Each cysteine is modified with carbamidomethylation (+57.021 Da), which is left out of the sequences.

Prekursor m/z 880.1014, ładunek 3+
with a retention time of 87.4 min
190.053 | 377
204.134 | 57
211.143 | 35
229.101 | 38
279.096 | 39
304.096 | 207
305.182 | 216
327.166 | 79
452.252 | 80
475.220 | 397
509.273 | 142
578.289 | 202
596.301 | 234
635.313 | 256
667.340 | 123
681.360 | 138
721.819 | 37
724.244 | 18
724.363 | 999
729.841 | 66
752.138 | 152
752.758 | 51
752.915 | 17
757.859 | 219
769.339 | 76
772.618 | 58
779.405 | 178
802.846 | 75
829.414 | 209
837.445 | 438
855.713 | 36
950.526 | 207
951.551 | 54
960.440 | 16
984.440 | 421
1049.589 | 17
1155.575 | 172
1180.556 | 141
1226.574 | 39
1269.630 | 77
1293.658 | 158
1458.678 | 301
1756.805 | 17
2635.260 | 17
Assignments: {"204.134": "y2 +GK", "305.182": "y3 +T", "452.252": "y4 +F", "509.273": "y5 +G", "596.301": "y6 +S", "667.340": "y7 +A", "724.363": "y8 +G", "837.445": "y9 +L", "950.526": "y10 +I", "1049.589": "y11 +V", "779.405": "y15^2+", "190.053": "b1 +[Acetyl]-M[Oxidation]", "304.096": "b2 +N", "984.440": "b8", "1180.556": "b10 +PV", "1458.678": "b12 +YD", "729.841": "b12^2+", "578.289": "y6-H2O", "279.096": "int. YD", "327.166": "int. PTQ", "475.220": "int. PVYD", "681.360": "int. PTQKPE"}
Best hit: [Acetyl]-M[Oxidation]NPTQKPEPVYDMVILGASGFTGK (99%)
Formula: C117H184N28O37S2; Precursor mass error: +0.2 ppm; Matched intensity: 74%; Bond coverage: 16 of 23; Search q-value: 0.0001; Protein: Probable mitochondrial saccharopine dehydrogenase-like oxidoreductase At5g39410 (At5g39410, Q8LGI2); Protein positions: 1-24; Precursor neutral mass: 2637.282 Da; Order not shown by the fragments: P3-E8, Y11-D12, G23-K24

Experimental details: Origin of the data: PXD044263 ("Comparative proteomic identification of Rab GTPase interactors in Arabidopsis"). Organism: Arabidopsis thaliana. Sample conditions: strain: Col-0; material: roots; treatment: naphthyl acetic acid; dose: 5 µM; time: 3 days after treatment (17 days growth); medium: 0.3x Murashige and Skoog, 1% sucrose, liquid; extract: anti-GFP co-immunoprecipitation of crosslinked microsomes. Protease: trypsin. The data come from Q Exactive.